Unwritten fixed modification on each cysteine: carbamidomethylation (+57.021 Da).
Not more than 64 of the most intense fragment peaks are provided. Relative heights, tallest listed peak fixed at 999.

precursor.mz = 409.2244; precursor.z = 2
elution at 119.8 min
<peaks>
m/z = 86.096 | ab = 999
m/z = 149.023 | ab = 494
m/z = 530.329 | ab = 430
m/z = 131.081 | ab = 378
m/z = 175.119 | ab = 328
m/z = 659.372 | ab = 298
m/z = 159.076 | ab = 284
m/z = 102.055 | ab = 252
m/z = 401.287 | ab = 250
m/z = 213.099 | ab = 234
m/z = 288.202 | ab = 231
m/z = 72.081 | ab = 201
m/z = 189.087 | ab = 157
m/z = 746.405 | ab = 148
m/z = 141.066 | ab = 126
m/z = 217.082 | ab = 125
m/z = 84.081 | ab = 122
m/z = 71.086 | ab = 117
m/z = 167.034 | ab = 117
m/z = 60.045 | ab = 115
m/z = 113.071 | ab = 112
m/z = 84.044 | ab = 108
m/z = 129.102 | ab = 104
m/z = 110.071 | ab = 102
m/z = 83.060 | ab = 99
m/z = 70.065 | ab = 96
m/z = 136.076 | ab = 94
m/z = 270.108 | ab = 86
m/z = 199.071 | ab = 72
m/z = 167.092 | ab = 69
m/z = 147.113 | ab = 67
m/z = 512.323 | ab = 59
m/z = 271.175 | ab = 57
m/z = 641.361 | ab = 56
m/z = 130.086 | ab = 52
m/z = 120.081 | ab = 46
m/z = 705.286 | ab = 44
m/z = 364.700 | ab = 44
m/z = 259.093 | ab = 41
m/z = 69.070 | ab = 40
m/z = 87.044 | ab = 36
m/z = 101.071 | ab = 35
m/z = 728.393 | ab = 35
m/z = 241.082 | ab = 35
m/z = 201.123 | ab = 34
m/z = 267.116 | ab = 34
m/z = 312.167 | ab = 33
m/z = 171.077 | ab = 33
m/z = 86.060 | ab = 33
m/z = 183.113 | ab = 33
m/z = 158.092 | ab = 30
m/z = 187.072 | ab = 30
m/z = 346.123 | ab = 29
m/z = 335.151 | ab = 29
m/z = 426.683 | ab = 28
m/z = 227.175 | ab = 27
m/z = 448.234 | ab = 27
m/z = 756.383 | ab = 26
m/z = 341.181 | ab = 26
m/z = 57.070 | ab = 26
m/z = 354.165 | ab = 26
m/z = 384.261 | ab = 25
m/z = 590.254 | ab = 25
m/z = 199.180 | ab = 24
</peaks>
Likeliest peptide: ASEEILR
Probability: 0.99
Formula: C34H60N10O13 | Precursor error: +0.1 ppm | Explained intensity: 64% | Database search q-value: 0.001 | Source protein: DNA gyrase subunit A (gyrA, P48370)
What each peak is:
<peaks>
m/z = 86.096 | ab = 999 | label = Imm-L/I
m/z = 149.023 | ab = 494 | label = none
m/z = 530.329 | ab = 430 | label = y4
m/z = 131.081 | ab = 378 | label = a2
m/z = 175.119 | ab = 328 | label = y1
m/z = 659.372 | ab = 298 | label = y5
m/z = 159.076 | ab = 284 | label = b2
m/z = 102.055 | ab = 252 | label = Imm-E
m/z = 401.287 | ab = 250 | label = y3
m/z = 213.099 | ab = 234 | label = none
m/z = 288.202 | ab = 231 | label = y2
m/z = 72.081 | ab = 201 | label = none
m/z = 189.087 | ab = 157 | label = int(SE-CO)
m/z = 746.405 | ab = 148 | label = y6
m/z = 141.066 | ab = 126 | label = b2-H2O
m/z = 217.082 | ab = 125 | label = int(SE)
m/z = 84.081 | ab = 122 | label = none
m/z = 71.086 | ab = 117 | label = none
m/z = 167.034 | ab = 117 | label = none
m/z = 60.045 | ab = 115 | label = Imm-S
m/z = 113.071 | ab = 112 | label = none
m/z = 84.044 | ab = 108 | label = Imm-E-H2O
m/z = 129.102 | ab = 104 | label = none
m/z = 110.071 | ab = 102 | label = none
m/z = 83.060 | ab = 99 | label = none
m/z = 70.065 | ab = 96 | label = none
m/z = 136.076 | ab = 94 | label = none
m/z = 270.108 | ab = 86 | label = b3-H2O
m/z = 199.071 | ab = 72 | label = int(SE-H2O)
m/z = 167.092 | ab = 69 | label = none
m/z = 147.113 | ab = 67 | label = none
m/z = 512.323 | ab = 59 | label = y4-H2O
m/z = 271.175 | ab = 57 | label = y2-NH3
m/z = 641.361 | ab = 56 | label = y5-H2O
m/z = 130.086 | ab = 52 | label = none
m/z = 120.081 | ab = 46 | label = none
m/z = 705.286 | ab = 44 | label = none
m/z = 364.700 | ab = 44 | label = y6-H2O++
m/z = 259.093 | ab = 41 | label = int(EE)
m/z = 69.070 | ab = 40 | label = none
m/z = 87.044 | ab = 36 | label = none
m/z = 101.071 | ab = 35 | label = none
m/z = 728.393 | ab = 35 | label = y6-H2O
m/z = 241.082 | ab = 35 | label = int(EE-H2O)
m/z = 201.123 | ab = 34 | label = none
m/z = 267.116 | ab = 34 | label = none
m/z = 312.167 | ab = 33 | label = none
m/z = 171.077 | ab = 33 | label = none
m/z = 86.060 | ab = 33 | label = none
m/z = 183.113 | ab = 33 | label = none
m/z = 158.092 | ab = 30 | label = y1-NH3
m/z = 187.072 | ab = 30 | label = none
m/z = 346.123 | ab = 29 | label = int(SEE)
m/z = 335.151 | ab = 29 | label = none
m/z = 426.683 | ab = 28 | label = none
m/z = 227.175 | ab = 27 | label = int(IL)
m/z = 448.234 | ab = 27 | label = none
m/z = 756.383 | ab = 26 | label = none
m/z = 341.181 | ab = 26 | label = none
m/z = 57.070 | ab = 26 | label = none
m/z = 354.165 | ab = 26 | label = none
m/z = 384.261 | ab = 25 | label = y3-NH3
m/z = 590.254 | ab = 25 | label = none
m/z = 199.180 | ab = 24 | label = int(IL-CO)
</peaks>

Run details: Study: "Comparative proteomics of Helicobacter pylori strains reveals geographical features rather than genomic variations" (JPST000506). Recorded for this sample: organism: Helicobacter pylori. Digestion was done with trypsin.